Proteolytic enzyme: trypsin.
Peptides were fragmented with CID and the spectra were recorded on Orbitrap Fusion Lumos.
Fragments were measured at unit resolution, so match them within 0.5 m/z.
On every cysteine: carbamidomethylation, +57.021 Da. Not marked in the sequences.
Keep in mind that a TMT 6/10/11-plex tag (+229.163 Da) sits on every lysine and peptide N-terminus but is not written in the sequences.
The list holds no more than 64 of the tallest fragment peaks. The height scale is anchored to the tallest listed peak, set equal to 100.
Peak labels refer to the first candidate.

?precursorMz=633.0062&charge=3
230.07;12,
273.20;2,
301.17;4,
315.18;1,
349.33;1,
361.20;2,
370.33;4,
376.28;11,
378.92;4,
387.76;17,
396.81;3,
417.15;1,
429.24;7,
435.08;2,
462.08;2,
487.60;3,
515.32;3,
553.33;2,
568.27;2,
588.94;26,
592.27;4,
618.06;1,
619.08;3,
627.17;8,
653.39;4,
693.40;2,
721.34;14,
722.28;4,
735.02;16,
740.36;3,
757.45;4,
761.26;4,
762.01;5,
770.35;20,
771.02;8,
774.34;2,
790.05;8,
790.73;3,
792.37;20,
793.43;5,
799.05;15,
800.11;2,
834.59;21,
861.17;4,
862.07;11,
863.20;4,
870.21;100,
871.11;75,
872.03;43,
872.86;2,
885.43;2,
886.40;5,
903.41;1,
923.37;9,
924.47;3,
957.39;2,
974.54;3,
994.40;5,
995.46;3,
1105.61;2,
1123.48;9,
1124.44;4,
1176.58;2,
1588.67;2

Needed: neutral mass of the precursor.
Applying (m/z − 1.00728) × 3 yields 1895.997 Da.

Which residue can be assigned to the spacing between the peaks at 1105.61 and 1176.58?
The gap amounts to 70.97; the matching residue is alanine (A) at residue mass 71.04.

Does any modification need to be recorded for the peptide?
Negative.

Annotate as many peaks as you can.
273.20	a1
301.17	b1
376.28	y1
387.76	y4(2+)
429.24	b2
515.32	y2-NH3
588.94	y8(2+)
592.27	b3
627.17	parent-H2O(3+)
653.39	y9(2+)
721.34	b4
722.28	b4 M+1
735.02	y10(2+)
757.45	y4-NH3
761.26	b11(2+)
790.05	y11-H2O(2+)
792.37	b5
793.43	b5 M+1
799.05	y11(2+)
885.43	y5-H2O
886.40	y5-NH3
923.37	b6
924.47	b6 M+1
974.54	y6
994.40	b7
995.46	b7 M+1
1105.61	y7
1123.48	b8
1124.44	b8 M+1
1176.58	y8

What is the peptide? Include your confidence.
1. AQYEAMAEQNRK | 99%